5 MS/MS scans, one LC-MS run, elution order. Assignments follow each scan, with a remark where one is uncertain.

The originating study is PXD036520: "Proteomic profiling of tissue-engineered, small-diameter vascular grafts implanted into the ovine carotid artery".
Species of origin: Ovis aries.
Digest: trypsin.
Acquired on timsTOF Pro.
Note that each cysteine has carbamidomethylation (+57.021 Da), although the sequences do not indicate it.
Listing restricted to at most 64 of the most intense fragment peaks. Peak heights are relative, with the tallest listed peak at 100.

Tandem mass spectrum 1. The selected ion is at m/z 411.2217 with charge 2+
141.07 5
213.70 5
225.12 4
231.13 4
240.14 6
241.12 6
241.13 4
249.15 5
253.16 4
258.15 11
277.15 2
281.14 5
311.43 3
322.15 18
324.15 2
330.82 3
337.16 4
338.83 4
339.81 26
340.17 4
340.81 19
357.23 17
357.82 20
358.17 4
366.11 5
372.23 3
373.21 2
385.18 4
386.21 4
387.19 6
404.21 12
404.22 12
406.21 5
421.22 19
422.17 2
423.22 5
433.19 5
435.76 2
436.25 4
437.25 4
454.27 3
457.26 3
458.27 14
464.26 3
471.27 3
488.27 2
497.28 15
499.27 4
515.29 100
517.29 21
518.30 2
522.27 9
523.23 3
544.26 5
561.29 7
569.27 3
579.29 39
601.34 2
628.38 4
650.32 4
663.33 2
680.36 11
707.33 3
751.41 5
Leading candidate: not identified

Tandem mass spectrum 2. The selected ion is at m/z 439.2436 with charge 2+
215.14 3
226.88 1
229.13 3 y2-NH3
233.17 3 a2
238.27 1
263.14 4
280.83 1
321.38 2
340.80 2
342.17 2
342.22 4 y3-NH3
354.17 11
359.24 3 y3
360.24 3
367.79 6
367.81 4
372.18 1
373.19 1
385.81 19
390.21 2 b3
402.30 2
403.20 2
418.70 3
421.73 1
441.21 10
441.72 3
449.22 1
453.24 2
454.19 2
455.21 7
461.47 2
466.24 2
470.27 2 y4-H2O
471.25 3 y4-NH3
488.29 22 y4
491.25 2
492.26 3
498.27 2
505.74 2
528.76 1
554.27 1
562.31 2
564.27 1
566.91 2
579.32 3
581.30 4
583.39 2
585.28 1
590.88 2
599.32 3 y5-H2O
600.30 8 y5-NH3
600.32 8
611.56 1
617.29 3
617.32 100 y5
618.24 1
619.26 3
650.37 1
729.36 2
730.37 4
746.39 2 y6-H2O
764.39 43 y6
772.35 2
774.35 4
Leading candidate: LFEELAR
Estimated confidence: favoured, 80%

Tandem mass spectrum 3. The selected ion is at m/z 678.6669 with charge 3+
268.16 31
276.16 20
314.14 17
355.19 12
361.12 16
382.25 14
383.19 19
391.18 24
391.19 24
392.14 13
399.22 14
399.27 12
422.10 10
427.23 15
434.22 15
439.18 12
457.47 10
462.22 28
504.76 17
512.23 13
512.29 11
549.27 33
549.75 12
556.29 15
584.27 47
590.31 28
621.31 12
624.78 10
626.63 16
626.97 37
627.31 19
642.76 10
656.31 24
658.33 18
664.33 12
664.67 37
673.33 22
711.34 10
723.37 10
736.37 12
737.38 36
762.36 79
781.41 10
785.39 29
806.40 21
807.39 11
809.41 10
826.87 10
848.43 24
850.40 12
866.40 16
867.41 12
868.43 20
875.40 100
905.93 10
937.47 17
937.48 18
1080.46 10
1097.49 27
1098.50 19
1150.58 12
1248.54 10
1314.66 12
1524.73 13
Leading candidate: unidentified

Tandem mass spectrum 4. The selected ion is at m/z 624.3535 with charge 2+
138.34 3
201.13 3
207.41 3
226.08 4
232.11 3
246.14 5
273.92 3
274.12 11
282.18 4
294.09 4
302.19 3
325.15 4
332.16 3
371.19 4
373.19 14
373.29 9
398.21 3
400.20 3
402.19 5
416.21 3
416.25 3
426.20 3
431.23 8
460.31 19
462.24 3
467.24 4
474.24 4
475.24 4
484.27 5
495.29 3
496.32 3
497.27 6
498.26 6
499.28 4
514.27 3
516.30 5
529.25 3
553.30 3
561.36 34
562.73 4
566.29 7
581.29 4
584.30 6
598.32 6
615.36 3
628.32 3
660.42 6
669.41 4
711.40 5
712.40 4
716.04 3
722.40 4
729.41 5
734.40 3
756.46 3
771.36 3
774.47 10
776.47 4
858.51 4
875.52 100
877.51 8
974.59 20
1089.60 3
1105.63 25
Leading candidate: none found

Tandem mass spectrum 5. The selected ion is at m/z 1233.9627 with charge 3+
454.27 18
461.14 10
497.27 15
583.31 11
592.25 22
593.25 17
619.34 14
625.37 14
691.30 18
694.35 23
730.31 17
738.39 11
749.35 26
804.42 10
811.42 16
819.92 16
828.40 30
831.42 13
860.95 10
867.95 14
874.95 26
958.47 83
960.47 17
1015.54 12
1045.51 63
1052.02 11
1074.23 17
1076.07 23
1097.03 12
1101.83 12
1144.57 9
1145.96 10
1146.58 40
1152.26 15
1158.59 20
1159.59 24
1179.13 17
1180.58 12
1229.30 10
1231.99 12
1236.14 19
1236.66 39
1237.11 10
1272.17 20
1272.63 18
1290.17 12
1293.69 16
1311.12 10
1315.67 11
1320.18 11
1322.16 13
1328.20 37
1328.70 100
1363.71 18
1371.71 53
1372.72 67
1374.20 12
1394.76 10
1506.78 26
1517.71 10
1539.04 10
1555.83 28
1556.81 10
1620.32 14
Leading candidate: unidentified